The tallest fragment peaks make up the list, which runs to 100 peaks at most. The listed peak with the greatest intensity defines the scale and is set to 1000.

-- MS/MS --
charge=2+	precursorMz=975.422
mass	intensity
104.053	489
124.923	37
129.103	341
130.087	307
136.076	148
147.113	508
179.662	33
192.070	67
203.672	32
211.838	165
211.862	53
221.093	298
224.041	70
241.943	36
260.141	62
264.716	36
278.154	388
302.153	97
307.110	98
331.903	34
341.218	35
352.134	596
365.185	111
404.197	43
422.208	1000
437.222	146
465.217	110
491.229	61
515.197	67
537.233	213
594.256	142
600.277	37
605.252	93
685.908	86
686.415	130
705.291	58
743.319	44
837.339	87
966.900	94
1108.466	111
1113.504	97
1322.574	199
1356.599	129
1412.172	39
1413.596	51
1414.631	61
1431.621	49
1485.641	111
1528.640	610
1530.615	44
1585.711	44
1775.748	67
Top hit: YGMIYVDRDNEGN[Deamidated]GSMK
Probability: 99%
Elemental formula: C81H124N22O30S2 | Calculated mass: 1948.8295 Da | Protein: Aryl-phospho-beta-D-glucosidase BglA (bglA, P42973) | Observed mass: 1948.829 Da | Stretches of unproven order: Y1-G2, V6-D7, R8-D9, N10-E11
Assigned peaks: Imm-M (104.053), y1-H2O+ (129.103), y1-NH3+ (130.087), Imm-Y (136.076), y1+ (147.113), b2+ (221.093), y2-H2O+ (260.141), y2+ (278.154), int(GMI) (302.153), b3+ (352.134), y3+ (365.185), y4-H2O+ (404.197), y4+ (422.208), a4+ (437.222), b4+ (465.217), b8-NH3++ (491.229), y5+ (537.233), y6+ (594.256), y7-H2O+ (705.291), y13++ (743.319), y8+ (837.339), y10+ (1108.466), b9+ (1113.504), y12+ (1322.574), b11+ (1356.599), y13+ (1485.641), b13+ (1528.640)

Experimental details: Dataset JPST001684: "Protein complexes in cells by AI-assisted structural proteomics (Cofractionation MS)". Sample source (organism): Bacillus subtilis subsp. subtilis str. 168. Recorded for this sample: strain: 168. Digestion enzyme: trypsin. The experiment used Q Exactive as its mass spectrometer.